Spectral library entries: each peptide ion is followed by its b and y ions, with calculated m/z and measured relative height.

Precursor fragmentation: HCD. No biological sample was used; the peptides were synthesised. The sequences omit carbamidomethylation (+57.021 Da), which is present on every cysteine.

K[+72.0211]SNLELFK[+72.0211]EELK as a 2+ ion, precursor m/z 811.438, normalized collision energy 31
(147.113 28.3) (y1)
(260.197 27.8) (y2)
(288.155 56.2) (b2)
(389.239 24.6) (y3)
(402.198 100.0) (b3)
(515.282 32.2) (b4)
(518.282 38.4) (y4)
(552.800 8.8) (b8++)
(644.325 22.9) (b5)
(718.398 62.0) (y5)
(757.409 13.7) (b6)
(865.467 71.6) (y6)
(978.551 69.1) (y7)
(1104.594 4.5) (b8)
(1107.593 54.5) (y8)
(1220.677 39.1) (y9)
(1334.720 48.1) (y10)
(1421.752 36.7) (y11)

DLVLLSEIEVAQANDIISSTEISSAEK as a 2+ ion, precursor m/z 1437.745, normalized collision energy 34
(229.118 53.3) (b2)
(328.187 100.0) (b3)
(434.225 21.6) (y4)
(441.271 58.5) (b4)
(521.257 49.0) (y5)
(554.355 29.3) (b5)
(634.341 35.3) (y6)
(1012.556 26.8) (b9)
(1038.495 48.2) (y10)

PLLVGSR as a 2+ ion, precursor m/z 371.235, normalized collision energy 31
(175.119 7.6) (y1)
(209.624 0.1) (y4++)
(211.144 49.8) (b2)
(262.151 1.5) (y2)
(266.166 1.1) (y5++)
(319.172 20.9) (y3)
(322.708 0.6) (y6++)
(324.228 13.6) (b3)
(418.241 41.7) (y4)
(423.297 0.9) (b4)
(531.325 100.0) (y5)
(644.409 45.6) (y6)

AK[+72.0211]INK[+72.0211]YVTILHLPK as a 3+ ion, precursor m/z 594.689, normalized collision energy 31
(147.113 12.8) (y1)
(244.166 66.1) (y2)
(247.658 3.7) (y4++)
(272.160 100.0) (b2)
(304.200 2.5) (y5++)
(350.205 36.1) (b5++)
(357.250 21.0) (y3)
(360.742 3.0) (y6++)
(385.245 20.4) (b3)
(411.266 15.4) (y7++)
(431.737 3.3) (b6++)
(460.800 5.5) (y8++)
(481.271 0.8) (b7++)
(494.309 20.0) (y4)
(499.287 14.3) (b4)
(531.795 2.5) (b8++)
(542.332 3.6) (y9++)
(588.337 1.1) (b9++)
(607.393 28.0) (y5)
(642.390 10.3) (y10++)
(699.404 74.8) (b5)
(699.411 74.8) (y11++)
(713.409 2.4) (b11++)
(720.477 19.4) (y6)
(755.953 16.3) (y12++)
(769.951 0.2) (b12++)
(821.524 67.4) (y7)
(856.011 1.1) (y13++)
(862.467 14.7) (b6)
(920.593 29.6) (y8)
(961.535 2.5) (b7)
(1062.583 1.5) (b8)
(1083.656 18.5) (y9)
(1175.667 0.5) (b9)
(1283.772 3.7) (y10)
(1397.815 3.1) (y11)

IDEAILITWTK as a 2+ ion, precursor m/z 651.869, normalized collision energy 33
(147.113 18.4) (y1)
(229.118 91.7) (b2)
(248.160 39.7) (y2)
(358.161 44.2) (b3)
(429.198 72.3) (b4)
(434.240 45.1) (y3)
(535.287 86.9) (y4)
(542.282 24.3) (b5)
(648.372 62.4) (y5)
(655.366 4.8) (b6)
(761.456 100.0) (y6)
(874.540 51.0) (y7)
(945.577 32.9) (y8)
(1074.619 29.8) (y9)
(1189.646 42.7) (y10)

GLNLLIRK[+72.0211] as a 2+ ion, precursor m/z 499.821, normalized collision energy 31
(171.113 39.8) (b2)
(285.156 54.9) (b3)
(301.205 3.4) (y4++)
(357.747 0.7) (y5++)
(375.235 18.3) (y2)
(398.240 14.8) (b4)
(488.319 68.1) (y3)
(511.324 3.0) (b5)
(601.403 100.0) (y4)
(624.408 2.5) (b6)
(714.487 26.3) (y5)
(828.530 38.7) (y6)

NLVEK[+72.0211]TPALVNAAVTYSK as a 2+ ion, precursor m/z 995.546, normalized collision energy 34
(147.113 4.2) (y1)
(228.134 53.7) (b2)
(234.145 7.9) (y2)
(327.203 45.0) (b3)
(397.208 7.4) (y3)
(456.245 10.7) (b4)
(498.256 21.6) (y4)
(597.324 13.2) (y5)
(617.346 3.8) (y12++)
(656.361 4.4) (b5)
(668.361 14.7) (y6)
(739.398 14.3) (y7)
(757.409 7.2) (b6)
(853.441 21.3) (y8)
(938.525 1.3) (y17++)
(952.510 15.8) (y9)
(1065.594 8.3) (y10)
(1136.631 7.0) (y11)
(1137.651 3.9) (b10)
(1233.684 100.0) (y12)
(1334.731 32.2) (y13)
(1534.848 9.3) (y14)
(1663.890 11.0) (y15)
(1762.958 2.3) (y16)

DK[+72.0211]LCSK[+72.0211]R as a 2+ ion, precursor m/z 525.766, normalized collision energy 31
(175.119 43.8) (y1)
(311.652 0.1) (y4++)
(316.150 100.0) (b2)
(338.652 1.6) (b5++)
(375.235 7.0) (y2)
(429.234 22.5) (b3)
(438.710 0.5) (b6++)
(462.267 40.3) (y3)

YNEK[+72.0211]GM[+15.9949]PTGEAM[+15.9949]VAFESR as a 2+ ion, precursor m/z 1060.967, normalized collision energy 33
(175.119 37.8) (y1)
(262.151 37.8) (y2)
(278.114 34.9) (b2)
(391.194 20.3) (y3)
(407.156 20.7) (b3)
(538.262 32.2) (y4)
(607.272 6.1) (b4)
(607.280 6.1) (y11++)
(609.299 38.2) (y5)
(655.806 9.7) (y12++)
(664.294 14.7) (b5)
(708.367 20.5) (y6)
(811.329 7.4) (b6)
(855.403 13.8) (y7)
(926.440 16.0) (y8)
(1112.504 23.5) (y10)
(1310.604 100.0) (y12)
(1514.661 15.6) (y14)

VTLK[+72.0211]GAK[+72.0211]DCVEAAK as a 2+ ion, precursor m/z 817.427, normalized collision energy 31
(147.113 55.3) (y1)
(201.123 100.0) (b2)
(218.150 49.0) (y2)
(289.187 46.1) (y3)
(314.207 71.0) (b3)
(418.230 59.1) (y4)
(514.324 31.5) (b4)
(517.298 12.3) (y5)
(560.769 4.5) (y10++)
(571.345 6.6) (b5)
(642.382 18.2) (b6)
(660.827 3.7) (y11++)
(708.856 1.2) (b12++)
(744.374 0.6) (b13++)
(767.893 1.0) (y13++)
(792.356 6.7) (y7)
(842.498 3.1) (b7)
(957.525 7.9) (b8)
(992.472 1.1) (y8)
(1117.556 1.8) (b9)
(1120.530 61.5) (y10)
(1216.624 3.2) (b10)
(1345.667 2.3) (b11)
(1433.730 0.8) (y12)

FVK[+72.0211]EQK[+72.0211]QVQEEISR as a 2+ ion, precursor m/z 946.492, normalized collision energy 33
(175.119 65.3) (y1)
(247.144 14.2) (b2)
(262.151 38.3) (y2)
(375.235 27.9) (y3)
(447.260 65.0) (b3)
(504.278 32.4) (y4)
(576.303 21.5) (b4)
(633.320 37.5) (y5)
(704.361 7.5) (b5)
(761.379 78.1) (y6)
(860.447 64.8) (y7)
(904.477 11.7) (b6)
(988.506 100.0) (y8)
(1032.536 6.2) (b7)
(1188.622 80.7) (y9)
(1316.680 70.4) (y10)
(1445.723 86.1) (y11)
(1645.839 25.0) (y12)